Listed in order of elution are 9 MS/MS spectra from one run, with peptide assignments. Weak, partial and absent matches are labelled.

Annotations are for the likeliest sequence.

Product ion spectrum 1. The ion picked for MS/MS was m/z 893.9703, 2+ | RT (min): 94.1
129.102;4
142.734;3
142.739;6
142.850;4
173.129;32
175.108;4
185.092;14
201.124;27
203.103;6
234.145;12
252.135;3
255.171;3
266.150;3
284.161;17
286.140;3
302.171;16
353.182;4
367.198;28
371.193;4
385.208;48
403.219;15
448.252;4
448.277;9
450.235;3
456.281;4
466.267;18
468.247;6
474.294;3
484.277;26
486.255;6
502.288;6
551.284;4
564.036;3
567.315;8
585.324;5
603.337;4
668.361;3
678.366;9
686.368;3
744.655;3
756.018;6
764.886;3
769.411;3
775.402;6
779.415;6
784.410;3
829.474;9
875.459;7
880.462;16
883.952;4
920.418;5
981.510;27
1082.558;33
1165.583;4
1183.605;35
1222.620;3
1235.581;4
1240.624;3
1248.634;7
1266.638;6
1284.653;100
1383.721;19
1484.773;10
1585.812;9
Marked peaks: y1-H2O = 129.102, a2 = 173.129, internal TT-CO = 175.108, internal TT-H2O = 185.092, b2 = 201.124, internal TT = 203.103, y2 = 234.145, b3-H2O = 284.161, b3 = 302.171, b4-H2O = 385.208, b4 = 403.219, y4 = 448.277, a5 = 474.294, b5-H2O = 484.277, b5 = 502.288, b6-H2O = 585.324, b6 = 603.337, y6 = 678.366, b7-H2O = 686.368, y7 = 779.415, y15-H2O(2+) = 784.410, y8 = 880.462, y9 = 981.510, y10 = 1082.558, y11 = 1183.605, y12-H2O = 1266.638, y12 = 1284.653, y13 = 1383.721, y14 = 1484.773, y15 = 1585.812
Top candidate: SITTVTTTTTTTETISK as its M+1 isotope (secure)
Organism: Drosophila melanogaster
Measured neutral mass: 1785.926 Da (M+1 peak)
Order not shown by the fragments: S1-I2, T12-E13, T14-I15, S16-K17

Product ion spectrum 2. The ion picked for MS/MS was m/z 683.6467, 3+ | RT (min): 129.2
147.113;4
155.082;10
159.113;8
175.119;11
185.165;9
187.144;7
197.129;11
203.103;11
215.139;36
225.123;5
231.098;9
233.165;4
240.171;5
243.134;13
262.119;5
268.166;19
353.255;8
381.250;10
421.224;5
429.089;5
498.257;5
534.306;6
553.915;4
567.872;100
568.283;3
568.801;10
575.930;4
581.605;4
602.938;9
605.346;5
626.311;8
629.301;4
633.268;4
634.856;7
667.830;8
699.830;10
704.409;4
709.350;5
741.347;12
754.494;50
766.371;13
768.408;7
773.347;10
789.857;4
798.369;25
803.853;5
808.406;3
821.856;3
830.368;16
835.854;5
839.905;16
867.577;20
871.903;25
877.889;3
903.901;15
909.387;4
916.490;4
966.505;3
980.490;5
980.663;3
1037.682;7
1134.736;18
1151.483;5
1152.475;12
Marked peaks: y1 = 175.119, a2 = 215.139, b2-H2O = 225.123, b2 = 243.134, y3 = 421.224, y4 = 534.306, y13(3+) = 553.915, y9(2+) = 568.801, y14(3+) = 602.938, y5 = 605.346, y10(2+) = 626.311, y6-CH4SO = 704.409, y12-CH4SO(2+) = 741.347, y6 = 768.408, y12(2+) = 773.347, y13-CH4SO(2+) = 798.369, y13-NH3(2+) = 821.856, y13(2+) = 830.368, y14-CH4SO(2+) = 871.903, y14(2+) = 903.901, y8-CH4SO = 916.490, y8 = 980.490
Top candidate: ELFNM[Dioxidation]MDRPDYALVM[Oxidation]R (uncertain); else ELFNMM[Dioxidation]DRPDYALVM[Oxidation]R (uncertain)
Positional isomers that this scan does not fully resolve.
Organism: Drosophila melanogaster
Measured neutral mass: 2047.918 Da

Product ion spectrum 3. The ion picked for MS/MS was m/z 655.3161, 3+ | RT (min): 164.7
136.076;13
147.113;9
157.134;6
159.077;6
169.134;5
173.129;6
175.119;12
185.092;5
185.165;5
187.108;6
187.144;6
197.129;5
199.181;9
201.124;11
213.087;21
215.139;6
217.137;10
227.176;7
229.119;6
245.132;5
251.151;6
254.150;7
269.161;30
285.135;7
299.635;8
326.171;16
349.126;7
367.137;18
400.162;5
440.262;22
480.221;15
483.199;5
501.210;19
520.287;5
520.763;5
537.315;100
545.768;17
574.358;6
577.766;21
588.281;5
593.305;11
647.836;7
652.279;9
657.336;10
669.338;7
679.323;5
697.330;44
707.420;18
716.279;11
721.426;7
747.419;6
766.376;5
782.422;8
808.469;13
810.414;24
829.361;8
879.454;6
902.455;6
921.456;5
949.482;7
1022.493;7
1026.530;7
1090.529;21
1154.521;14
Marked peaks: y1 = 147.113, b2 = 285.135, b5(2+) = 299.635, internal IPD = 326.171, b3 = 400.162, b4-H2O = 483.199, b4 = 501.210, y9-CH4SO(2+) = 545.768, y9(2+) = 577.766, y5-CH4SO = 652.279, a6 = 669.338, b6-H2O = 679.323, b6 = 697.330, y5 = 716.279, a7 = 782.422, b7 = 810.414, y6 = 829.361, b9 = 1022.493, y9-CH4SO = 1090.529, y9 = 1154.521
Top candidate: HFDTPVIPDLIMQM[Dioxidation]M[Oxidation]K (uncertain); else HFDTPVIPDLIM[Oxidation]QM[Dioxidation]MK (outside chance); else HFDTPVIPDLIM[Oxidation]QMM[Dioxidation]K (outside chance)
Positional isomers that this scan does not fully resolve.
Organism: Drosophila melanogaster
Measured neutral mass: 1962.926 Da

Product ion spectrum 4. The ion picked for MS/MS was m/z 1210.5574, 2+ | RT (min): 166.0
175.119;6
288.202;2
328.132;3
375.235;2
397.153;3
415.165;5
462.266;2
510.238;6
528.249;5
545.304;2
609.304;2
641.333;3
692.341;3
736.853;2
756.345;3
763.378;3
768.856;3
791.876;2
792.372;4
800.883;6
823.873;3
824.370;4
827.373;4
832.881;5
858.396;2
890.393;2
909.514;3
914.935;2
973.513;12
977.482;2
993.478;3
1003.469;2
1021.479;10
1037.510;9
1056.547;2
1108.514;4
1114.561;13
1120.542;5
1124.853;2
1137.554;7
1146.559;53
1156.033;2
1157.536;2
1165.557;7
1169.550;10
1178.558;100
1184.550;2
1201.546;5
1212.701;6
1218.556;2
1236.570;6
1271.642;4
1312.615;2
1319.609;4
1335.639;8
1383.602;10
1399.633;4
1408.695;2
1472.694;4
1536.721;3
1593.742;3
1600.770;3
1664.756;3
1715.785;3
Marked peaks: y1 = 175.119, y2 = 288.202, b2 = 328.132, y3 = 375.235, b3-H2O = 397.153, b3 = 415.165, y4 = 462.266, b4-H2O = 510.238, b4 = 528.249, b5 = 641.333, y13-CH4SO(2+) = 736.853, y13(2+) = 768.856, b14-NH3(2+) = 824.370, y7 = 827.373, b14(2+) = 832.881, y15-CH4SO(2+) = 858.396, y15(2+) = 890.393, a8 = 993.478, y17(2+) = 1003.469, b8 = 1021.479, y9 = 1037.510, b9 = 1108.514, y10-CH4SO = 1120.542, prec-CH4SO(2+) = 1178.558, y10 = 1184.550, prec-H2O(2+) = 1201.546, b10-H2O = 1218.556, b10 = 1236.570, y11 = 1312.615, b11-CH4SO = 1319.609, y12-CH4SO = 1335.639, b11 = 1383.602, y12 = 1399.633, y13-CH4SO = 1472.694, b13 = 1593.742, b14-CH4SO = 1600.770, b14 = 1664.756, y15-CH4SO = 1715.785
Top candidate: C[Nethylmaleimide]VSLLDQHSQM[Oxidation]PLAMM[Dioxidation]SSLR (uncertain); else C[Nethylmaleimide]VSLLDQHSQM[Oxidation]PLAM[Dioxidation]MSSLR (uncertain)
Positional isomers that this scan does not fully resolve.
Measured neutral mass: 2419.100 Da

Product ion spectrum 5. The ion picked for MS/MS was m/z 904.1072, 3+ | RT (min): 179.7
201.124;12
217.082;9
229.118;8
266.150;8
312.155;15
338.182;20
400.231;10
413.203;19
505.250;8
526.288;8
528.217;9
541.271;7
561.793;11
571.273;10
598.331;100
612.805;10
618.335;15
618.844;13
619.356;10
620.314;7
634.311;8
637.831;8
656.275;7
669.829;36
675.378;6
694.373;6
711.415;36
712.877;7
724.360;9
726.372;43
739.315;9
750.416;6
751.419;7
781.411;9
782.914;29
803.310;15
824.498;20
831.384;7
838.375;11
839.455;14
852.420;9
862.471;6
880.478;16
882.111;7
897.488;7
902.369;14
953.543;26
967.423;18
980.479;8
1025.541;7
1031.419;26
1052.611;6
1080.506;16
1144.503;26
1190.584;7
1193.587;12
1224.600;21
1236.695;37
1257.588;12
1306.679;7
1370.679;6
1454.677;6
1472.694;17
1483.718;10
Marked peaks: a2 = 201.124, b2 = 229.118, y2 = 338.182, y10(2+) = 612.805, y6 = 724.360, b7 = 750.416, b7 M+1 = 751.419, y7 = 852.420, b8 = 897.488, y8 = 980.479, b9 = 1025.541, y10 = 1224.600, b13 = 1483.718
Top candidate: VEALSHLFQSQDQPFQQSALDYR as its M+3 isotope (favoured); else VEALSHLFQSQDQ[Deamidated]PFQQSALDYR as its M+2 isotope (outside chance); else VEALSHLFQSQ[Deamidated]DQPFQQSALDYR as its M+2 isotope (outside chance)
A deamidated peptide is hard to tell from a heavier isotope of the unmodified one.
Organism: Drosophila melanogaster
Measured neutral mass: 2709.300 Da (M+3 peak)

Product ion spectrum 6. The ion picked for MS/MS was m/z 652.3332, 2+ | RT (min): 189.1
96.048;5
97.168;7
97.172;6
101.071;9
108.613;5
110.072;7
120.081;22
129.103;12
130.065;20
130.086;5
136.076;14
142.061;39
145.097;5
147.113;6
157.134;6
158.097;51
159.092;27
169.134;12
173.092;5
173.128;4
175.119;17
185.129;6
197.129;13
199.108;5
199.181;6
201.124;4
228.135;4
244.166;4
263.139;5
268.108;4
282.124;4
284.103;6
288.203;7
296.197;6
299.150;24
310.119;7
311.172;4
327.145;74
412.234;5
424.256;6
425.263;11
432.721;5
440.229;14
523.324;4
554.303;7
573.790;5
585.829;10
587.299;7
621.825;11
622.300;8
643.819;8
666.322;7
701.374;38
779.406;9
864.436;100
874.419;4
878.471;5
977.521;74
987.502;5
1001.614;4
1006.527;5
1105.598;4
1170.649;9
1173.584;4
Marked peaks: Imm-H = 110.072, Imm-F = 120.081, Imm-Y = 136.076, Imm-W = 159.092, y1 = 175.119, y2 = 288.203, a2 = 299.150, b2-NH3 = 310.119, b2 = 327.145, a3 = 412.234, y3 = 425.263, y6(2+) = 432.721, b3 = 440.229, y4 = 554.303, y8-NH3(2+) = 573.790, prec-NH3(2+) = 643.819, y5 = 701.374, y6 = 864.436, y7 = 977.521
Top candidate: [Delta:H(2)C(2)]-NWLYFEHLR (favoured)
Measured neutral mass: 1302.652 Da

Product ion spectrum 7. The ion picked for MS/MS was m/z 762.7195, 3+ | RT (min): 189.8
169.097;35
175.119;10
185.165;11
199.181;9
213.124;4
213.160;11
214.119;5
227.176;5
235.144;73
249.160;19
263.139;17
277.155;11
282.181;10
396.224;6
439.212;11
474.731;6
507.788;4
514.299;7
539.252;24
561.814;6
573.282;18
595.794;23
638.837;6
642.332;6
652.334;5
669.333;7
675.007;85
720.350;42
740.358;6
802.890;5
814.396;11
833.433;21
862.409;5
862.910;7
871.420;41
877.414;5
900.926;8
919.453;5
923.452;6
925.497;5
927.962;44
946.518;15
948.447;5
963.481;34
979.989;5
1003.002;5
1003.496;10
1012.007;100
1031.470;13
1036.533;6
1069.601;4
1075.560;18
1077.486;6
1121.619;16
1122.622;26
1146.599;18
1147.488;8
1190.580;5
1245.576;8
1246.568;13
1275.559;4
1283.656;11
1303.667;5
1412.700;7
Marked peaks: internal PA = 169.097, y1 = 175.119, internal LI-CO = 199.181, internal LI = 227.176, a2 = 235.144, b2 = 263.139, internal PAI = 282.181, internal PAIN = 396.224, y4 = 573.282, y10(2+) = 642.332, y17(3+) = 675.007, y5 = 720.350, y13(2+) = 814.396, y6 = 833.433, y14-H2O(2+) = 862.409, y14-NH3(2+) = 862.910, y14(2+) = 871.420, y15-NH3(2+) = 919.453, y15(2+) = 927.962, y7 = 946.518, y16(2+) = 963.481, y17-H2O(2+) = 1003.002, y17-NH3(2+) = 1003.496, y17(2+) = 1012.007, y8 = 1075.560, y9 = 1146.599, y10 = 1283.656, y11 = 1412.700
Top candidate: YVPAINSQEHAELIFGC[Nethylmaleimide]IR as its M+1 isotope (secure)
Measured neutral mass: 2285.137 Da (M+1 peak)
Order not shown by the fragments: Y1-V2, S7-Q8, G16-I18

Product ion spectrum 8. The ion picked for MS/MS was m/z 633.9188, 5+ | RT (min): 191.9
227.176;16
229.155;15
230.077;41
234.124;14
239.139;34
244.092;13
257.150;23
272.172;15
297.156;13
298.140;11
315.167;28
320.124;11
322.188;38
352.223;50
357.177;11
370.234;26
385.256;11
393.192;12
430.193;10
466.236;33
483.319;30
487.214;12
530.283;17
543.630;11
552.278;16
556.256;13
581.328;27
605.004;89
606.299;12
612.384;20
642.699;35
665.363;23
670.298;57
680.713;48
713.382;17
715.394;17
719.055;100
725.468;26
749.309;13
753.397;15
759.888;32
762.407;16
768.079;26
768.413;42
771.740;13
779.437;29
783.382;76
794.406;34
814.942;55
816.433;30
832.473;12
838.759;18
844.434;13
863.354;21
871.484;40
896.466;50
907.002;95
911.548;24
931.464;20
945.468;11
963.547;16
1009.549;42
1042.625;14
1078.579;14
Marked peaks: internal DN = 230.077, b3-H2O = 297.156, b3-NH3 = 298.140, b3 = 315.167, internal DGF = 320.124, y2 = 322.188, b4 = 430.193, y7(2+) = 466.236, b5 = 487.214, y8(2+) = 530.283, y13(3+) = 543.630, y4 = 552.278, y14(3+) = 581.328, y15(3+) = 605.004, y16(3+) = 642.699, y5 = 665.363, y17(3+) = 680.713, y11(2+) = 715.394, y18(3+) = 719.055, b7 = 749.309, y19(3+) = 768.079, y19(3+) M+1 = 768.413, y6 = 794.406, y13(2+) = 814.942, y21(3+) = 844.434, b8 = 863.354, y14(2+) = 871.484, y15(2+) = 907.002, y7 = 931.464, y16(2+) = 963.547
Top candidate: NSIDGFDNFDNIALAQKLEKHELTEFR as its M+1 isotope (probable); else NSIDGFDNFDN[Deamidated]IALAQKLEKHELTEFR (outside chance)
A deamidated peptide is hard to tell from a heavier isotope of the unmodified one.
Organism: Drosophila melanogaster
Measured neutral mass: 3164.558 Da (M+1 peak)
Order not shown by the fragments: N1-I3, A15-Q16, K17-E19, T24-E25, F26-R27

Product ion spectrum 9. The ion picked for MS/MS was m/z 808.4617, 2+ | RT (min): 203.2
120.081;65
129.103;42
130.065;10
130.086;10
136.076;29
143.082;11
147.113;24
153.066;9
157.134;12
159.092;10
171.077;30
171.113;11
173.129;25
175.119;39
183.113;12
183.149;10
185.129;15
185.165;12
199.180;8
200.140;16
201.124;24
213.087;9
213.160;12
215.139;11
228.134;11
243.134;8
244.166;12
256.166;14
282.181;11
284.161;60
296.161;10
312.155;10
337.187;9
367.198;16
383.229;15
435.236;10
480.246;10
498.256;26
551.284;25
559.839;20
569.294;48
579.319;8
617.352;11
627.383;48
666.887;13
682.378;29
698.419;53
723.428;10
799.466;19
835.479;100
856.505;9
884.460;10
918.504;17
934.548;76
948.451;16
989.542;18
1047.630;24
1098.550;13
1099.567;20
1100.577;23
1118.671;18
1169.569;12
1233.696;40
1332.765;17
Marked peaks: a2 = 143.082, b2-H2O = 153.066, internal AI-CO = 157.134, b2 = 171.077, y1 = 175.119, internal AI = 185.129, internal IV-CO = 185.165, internal IV = 213.160, internal EL-CO = 215.139, internal EL = 243.134, a3 = 256.166, b3 = 284.161, b4 = 383.229, b5-H2O = 480.246, b5 = 498.256, b6-H2O = 551.284, y10(2+) = 559.839, b6 = 569.294, y11(2+) = 617.352, y5 = 627.383, y12(2+) = 666.887, b7 = 682.378, y6 = 698.419, y13(2+) = 723.428, y7 = 835.479, b9 = 918.504, y8 = 934.548, b10 = 989.542, y9 = 1047.630, y10 = 1118.671, y11 = 1233.696, y12 = 1332.765
Top candidate: [Acetyl]-GAIVDAIVHAPELIR (favoured)
Measured neutral mass: 1614.909 Da

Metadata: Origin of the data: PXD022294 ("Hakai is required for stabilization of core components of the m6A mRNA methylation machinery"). The material is from Drosophila melanogaster. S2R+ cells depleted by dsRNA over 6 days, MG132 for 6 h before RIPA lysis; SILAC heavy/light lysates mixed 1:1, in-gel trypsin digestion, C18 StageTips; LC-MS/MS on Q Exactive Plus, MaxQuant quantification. Digestion enzyme: trypsin. Fragmentation was carried out by HCD, with Q Exactive Plus as the instrument.